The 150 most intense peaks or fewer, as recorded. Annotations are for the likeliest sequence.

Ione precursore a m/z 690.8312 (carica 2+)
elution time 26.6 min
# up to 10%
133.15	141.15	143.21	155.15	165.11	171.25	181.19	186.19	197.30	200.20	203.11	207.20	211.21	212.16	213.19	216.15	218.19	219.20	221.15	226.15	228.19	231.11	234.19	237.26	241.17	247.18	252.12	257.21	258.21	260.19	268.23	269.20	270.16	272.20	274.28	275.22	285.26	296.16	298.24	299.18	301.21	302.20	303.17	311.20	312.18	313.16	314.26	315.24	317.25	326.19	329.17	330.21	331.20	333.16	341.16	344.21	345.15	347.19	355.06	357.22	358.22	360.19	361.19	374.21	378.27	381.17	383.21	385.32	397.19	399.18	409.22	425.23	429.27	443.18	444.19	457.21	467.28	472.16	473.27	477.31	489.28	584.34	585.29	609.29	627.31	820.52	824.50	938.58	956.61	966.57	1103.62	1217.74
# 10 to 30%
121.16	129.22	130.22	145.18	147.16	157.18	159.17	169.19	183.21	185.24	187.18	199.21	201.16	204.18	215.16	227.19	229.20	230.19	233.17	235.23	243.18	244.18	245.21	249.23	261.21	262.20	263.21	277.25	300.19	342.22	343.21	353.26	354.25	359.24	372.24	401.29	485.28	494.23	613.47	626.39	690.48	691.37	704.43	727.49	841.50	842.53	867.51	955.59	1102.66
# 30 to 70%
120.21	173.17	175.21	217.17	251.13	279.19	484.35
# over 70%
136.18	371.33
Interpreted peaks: y1 +R at 175.21 | y2 +V at 274.28 | y3 +P at 371.33 | y4 +I at 484.35 | y5 +E at 613.47 | y6 +N at 727.49 | y7 +N at 841.50 | y8 +N at 955.59 | y9 +F at 1102.66 | y10 +D at 1217.74 | b2 +YD at 279.19 | y1-H2O at 157.18 | y2-NH3 at 257.21 | y3-H2O at 353.26 | y3-NH3 at 354.25 | y7-NH3 at 824.50 | y8-NH3 at 938.58 | b2-H2O at 261.21 | a2 at 251.13 | Imm-F at 120.21 | y3 M+1 at 372.24 | y4 M+1 at 485.28 | y7 M+1 at 842.53 | y8 M+1 at 956.61 | y9 M+1 at 1103.62
Leading candidate: YDFNNNEIPVR
Match confidence: 99%
Modifications: none; Calculated mass: 1379.6470 Da; Precursor mass error: +0.6 ppm; Matched intensity: 29%; Bonds covered: 10 of 10; Order not shown by the fragments: none

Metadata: The analysed material came from Apis mellifera. Experimental condition: material: hemocytes; extract: cell-surface tryptic shaving peptides. Digestion of the proteins employed trypsin. Mass spectrometer Orbitrap Exploris 240, fragmentation HCD. Fragment m/z values are accurate only to about 0.5.